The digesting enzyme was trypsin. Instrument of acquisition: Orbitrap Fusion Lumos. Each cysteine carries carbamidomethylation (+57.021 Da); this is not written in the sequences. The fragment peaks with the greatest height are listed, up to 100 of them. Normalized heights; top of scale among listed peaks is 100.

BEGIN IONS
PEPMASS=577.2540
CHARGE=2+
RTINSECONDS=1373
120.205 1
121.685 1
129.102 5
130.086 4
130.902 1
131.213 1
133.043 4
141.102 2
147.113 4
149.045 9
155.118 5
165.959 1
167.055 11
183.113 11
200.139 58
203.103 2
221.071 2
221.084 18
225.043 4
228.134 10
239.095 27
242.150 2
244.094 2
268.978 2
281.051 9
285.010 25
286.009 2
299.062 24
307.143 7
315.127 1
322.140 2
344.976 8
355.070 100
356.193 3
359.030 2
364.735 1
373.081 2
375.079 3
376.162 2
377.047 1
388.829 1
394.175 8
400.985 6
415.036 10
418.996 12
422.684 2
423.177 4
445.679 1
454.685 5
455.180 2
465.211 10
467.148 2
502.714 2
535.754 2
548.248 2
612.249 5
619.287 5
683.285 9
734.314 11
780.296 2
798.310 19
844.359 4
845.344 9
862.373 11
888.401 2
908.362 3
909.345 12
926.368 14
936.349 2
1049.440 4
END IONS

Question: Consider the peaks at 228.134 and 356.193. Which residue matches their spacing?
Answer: The step is 128.059; glutamine (Q) has residue mass 128.059 and matches it.

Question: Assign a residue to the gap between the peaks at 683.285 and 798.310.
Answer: Difference 115.025, in line with aspartate (D) (residue mass 115.027).

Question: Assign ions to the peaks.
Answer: a(2)+ 200.139 | y(7)+ 798.310 | y(8)+ 926.368 | y(8)-NH3+ 909.345 | y(7)-CH4SO+ 734.314 | y(8)-CH4SO+ 862.373 | b(2)+ 228.134 | y(4)+ 465.211 | y(6)+ 683.285 | y(3)+ 394.175 | y(2)+ 307.143 | y(6)-CH4SO+ 619.287 | y(8)-H2O++ 454.685 | y(5)+ 612.249 | y(1)-H2O+ 129.102 | imm C(cam) 133.043 | y(1)+ 147.113 | y(1)-NH3+ 130.086 | b(3)+ 356.193 | y(8)-H2O+ 908.362 | y(5)-CH4SO+ 548.248 | y(7)-H2O+ 780.296 | y(8)-NH3++ 455.180 | y(3)-H2O+ 376.162 | internal QDA 315.127

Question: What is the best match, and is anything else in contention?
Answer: NLQDAM[Oxidation]ASCK
Probability correct: 0.99

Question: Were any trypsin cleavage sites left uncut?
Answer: There are none.